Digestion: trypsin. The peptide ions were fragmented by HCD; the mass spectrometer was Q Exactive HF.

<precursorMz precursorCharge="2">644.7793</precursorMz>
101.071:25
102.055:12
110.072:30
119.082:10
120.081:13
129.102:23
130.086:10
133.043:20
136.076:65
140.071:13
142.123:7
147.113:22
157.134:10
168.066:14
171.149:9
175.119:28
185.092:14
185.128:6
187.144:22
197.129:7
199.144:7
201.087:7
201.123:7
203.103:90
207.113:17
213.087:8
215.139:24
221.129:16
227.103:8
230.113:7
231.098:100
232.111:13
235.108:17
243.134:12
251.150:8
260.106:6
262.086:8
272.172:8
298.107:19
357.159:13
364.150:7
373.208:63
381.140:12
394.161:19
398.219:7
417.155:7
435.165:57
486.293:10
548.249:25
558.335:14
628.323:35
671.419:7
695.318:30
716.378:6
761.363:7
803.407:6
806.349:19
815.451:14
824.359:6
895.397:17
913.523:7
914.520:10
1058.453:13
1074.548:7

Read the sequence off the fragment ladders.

Neutral precursor mass: 1287.544 Da, from m/z 644.7793 at charge 2+.

y series, read from the C-terminus, beginning at water plus a proton (19.018):
y1 147.113: +128.095 = K
y2 298.107: +150.994 = C(+47.98)
y3 435.165: +137.058 = H
y4 548.249: +113.084 = L/I
y5 695.318: +147.069 = F
y6 824.359: +129.041 = E
y7 895.397: +71.038 = A
y8 1058.453: +163.056 = Y
The gap from the last y ion to the whole peptide (MH+) is 230.10, which corresponds to tentatively E + T, or M + V, order unknown

For the b series, read from the N-terminus and start from a proton (1.007):
b2 231.098: +230.091 = tentatively E + T, or M + V, order unknown
b3 394.161: +163.063 = Y

The steps fix [230.091 Da]YAEFLHC(triox)K, where a mass stands for residues that they leave open. L stands for leucine or isoleucine, which have the same mass.

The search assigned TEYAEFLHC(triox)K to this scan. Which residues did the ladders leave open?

Gap 230.091 -> TE (230.090)
The peptide's calculated mass is 1287.544 Da.

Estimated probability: 0.90
Ion assignments: {"102.055": "imm(E)", "110.072": "imm(H)", "120.081": "imm(F)", "129.102": "y1-H2O", "130.086": "y1-NH3", "136.076": "imm(Y)", "147.113": "y1", "201.087": "internal AE", "203.103": "a2", "207.113": "internal YA-CO", "213.087": "b2-H2O", "231.098": "b2", "235.108": "internal YA", "251.150": "internal LH", "298.107": "y2", "364.150": "internal EYA", "394.161": "b3", "398.219": "internal FLH", "417.155": "y3-H2O", "435.165": "y3", "548.249": "y4", "695.318": "y5", "806.349": "y6-H2O", "824.359": "y6", "895.397": "y7", "1058.453": "y8"}